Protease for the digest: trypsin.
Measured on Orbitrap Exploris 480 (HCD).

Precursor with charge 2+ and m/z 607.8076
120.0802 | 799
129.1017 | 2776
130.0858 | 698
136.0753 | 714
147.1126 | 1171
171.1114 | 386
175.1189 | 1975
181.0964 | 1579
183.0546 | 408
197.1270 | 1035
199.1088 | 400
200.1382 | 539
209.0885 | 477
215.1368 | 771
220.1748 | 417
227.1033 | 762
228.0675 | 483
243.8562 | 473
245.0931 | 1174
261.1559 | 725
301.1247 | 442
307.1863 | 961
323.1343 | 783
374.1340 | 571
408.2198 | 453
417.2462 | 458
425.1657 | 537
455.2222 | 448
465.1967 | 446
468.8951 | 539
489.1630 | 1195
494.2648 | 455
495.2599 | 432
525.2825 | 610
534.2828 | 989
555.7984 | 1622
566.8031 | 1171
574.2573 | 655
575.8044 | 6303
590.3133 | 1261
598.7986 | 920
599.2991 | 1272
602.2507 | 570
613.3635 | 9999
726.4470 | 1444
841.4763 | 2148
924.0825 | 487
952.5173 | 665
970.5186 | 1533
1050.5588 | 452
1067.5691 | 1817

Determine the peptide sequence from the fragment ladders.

Converting the precursor at m/z 607.8076 (2+) to neutral mass gives 1213.601 Da.

y-ion ladder, read starting at the C-terminus, from H2O plus a proton (19.018):
y1 175.1189: +156.1011 = R
y3 417.2462: +242.1273 = a gap, perhaps E + L/I, or K + N
y5 613.3635: +196.1173 = a gap, perhaps P + V
y6 726.4470: +113.0835 = L/I
y7 841.4763: +115.0293 = D
y8 970.5186: +129.0423 = E
y9 1067.5691: +97.0505 = P
Difference between MH+ and the last y ion: 147.04 = M(+15.99)

b ions read from the N-terminal end; the starting point is a proton (1.007):
b2 245.0931: +244.0858 = a gap, perhaps D + E, or M(+15.99) + P
b3 374.1340: +129.0409 = E
b4 489.1630: +115.0290 = D
b5 602.2507: +113.0877 = L/I

Partial sequence: M[Oxidation]PEDL[196.1173][242.1273]R. L = Leu or Ile.

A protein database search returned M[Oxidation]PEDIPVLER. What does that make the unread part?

196.1173: PV, 196.121 by calculation
242.1273: LE, 242.127 by calculation
Total: 1213.601 Da calculated, 1213.601 Da from the precursor.

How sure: high
Assignments:
175.1189	y1
417.2462	y3
613.3635	y5
307.1863	y5(2+)
726.4470	y6
841.4763	y7
970.5186	y8
1067.5691	y9
534.2828	y9(2+)
245.0931	b2
374.1340	b3
489.1630	b4
602.2507	b5
952.5173	y8-18
525.2825	y9-18(2+)
181.0964	b2-64
425.1657	b4-64
575.8044	precursor-64(2+)
598.7986	precursor-18(2+)
599.2991	precursor-17(2+)
197.1270	internal PV
199.1088	internal PE-28
227.1033	internal PE